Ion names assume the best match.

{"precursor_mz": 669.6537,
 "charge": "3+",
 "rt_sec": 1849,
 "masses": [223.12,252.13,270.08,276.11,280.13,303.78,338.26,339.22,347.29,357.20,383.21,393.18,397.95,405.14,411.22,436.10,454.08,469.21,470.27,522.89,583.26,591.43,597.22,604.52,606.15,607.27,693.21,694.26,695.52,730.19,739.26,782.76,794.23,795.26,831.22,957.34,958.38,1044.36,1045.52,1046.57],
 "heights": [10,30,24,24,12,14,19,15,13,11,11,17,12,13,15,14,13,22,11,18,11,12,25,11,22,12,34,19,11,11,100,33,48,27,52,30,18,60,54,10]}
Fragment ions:
- 469.21: y(3)
- 606.15: y(4)
- 303.78: y(4)^2
- 693.21: y(5)
- 794.23: y(6)
- 957.34: y(7)
- 1044.36: y(8)
- 522.89: y(8)^2
- 604.52: y(9)^2
- 739.26: y(12)^2
- 782.76: y(13)^2
- 831.22: y(14)^2
- 347.29: y(5)^2 or b(3)
- 694.26: y(5)+i
- 795.26: y(6)+i
- 958.38: y(7)+i
Best hit: AFKPSPTAYSYTSHMYR - 99%
Theoretical neutral mass: 2005.9356 Da | Precursor error: +1.8 ppm | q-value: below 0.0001 | Protein match: Aminopyrimidine aminohydrolase (tenA, P25052) | Location: 102-118 | Organism: Bacillus subtilis | Neutral mass: 2005.939 Da | Stretches of unproven order: A1-K3, P6-A8, M15-R17

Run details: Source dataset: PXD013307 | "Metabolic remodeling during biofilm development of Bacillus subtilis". The sample comes from Bacillus subtilis subsp. subtilis NCIB 3610 = ATCC 6051 = DSM 10. Sample details: strain: NCIB 3610; material: pellicle biofilm cells; time: 32 h. Enzyme used for proteolysis: trypsin. The technique used to fragment the peptides was HCD. The fragment scans are low resolution (about ±0.5 m/z).